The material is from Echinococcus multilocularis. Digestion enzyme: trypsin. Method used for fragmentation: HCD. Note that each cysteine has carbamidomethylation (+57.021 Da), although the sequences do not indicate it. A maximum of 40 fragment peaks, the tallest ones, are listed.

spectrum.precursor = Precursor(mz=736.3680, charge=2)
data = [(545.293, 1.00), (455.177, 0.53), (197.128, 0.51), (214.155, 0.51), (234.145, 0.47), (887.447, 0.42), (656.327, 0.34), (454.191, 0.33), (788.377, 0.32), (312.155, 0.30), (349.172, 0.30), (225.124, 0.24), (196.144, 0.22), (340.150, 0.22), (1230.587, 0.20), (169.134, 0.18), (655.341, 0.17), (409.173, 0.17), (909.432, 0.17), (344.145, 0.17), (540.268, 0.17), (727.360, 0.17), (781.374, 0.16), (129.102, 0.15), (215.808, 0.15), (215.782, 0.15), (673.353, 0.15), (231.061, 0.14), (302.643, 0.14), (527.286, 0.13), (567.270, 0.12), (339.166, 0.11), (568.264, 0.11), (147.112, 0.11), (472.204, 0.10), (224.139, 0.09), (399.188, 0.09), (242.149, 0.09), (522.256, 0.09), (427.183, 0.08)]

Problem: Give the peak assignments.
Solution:
ion	m/z
y1 +K	147.112
y2 +S	234.145
y3 +D	349.172
y5 +PV	545.293
y6 +Q	673.353
y7 +D	788.377
y8 +V	887.447
y11 +DDI	1230.587
b2 +QL	242.149
b4 +DD	472.204
y1-H2O	129.102
y5-H2O	527.286
y6-H2O	655.341
y6-NH3	656.327
b2-H2O	224.139
b2-NH3	225.124
b3-H2O	339.166
b3-NH3	340.150
b4-H2O	454.191
b4-NH3	455.177
b5-NH3	568.264
b7-H2O	781.374
b8-H2O	909.432
a2	214.155
p-H2O^2	727.360
internal PV-CO	169.134
internal PV	197.128
internal DD	231.061
internal PVD	312.155
internal LDD	344.145
internal PVDS	399.188

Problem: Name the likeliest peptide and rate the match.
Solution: QLDDIVDQPVDSK, 99%

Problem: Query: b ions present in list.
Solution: b2 and b4.

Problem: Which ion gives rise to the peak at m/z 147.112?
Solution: The signal at m/z 147.112 corresponds to y1, namely the last residue (K), charge 1+.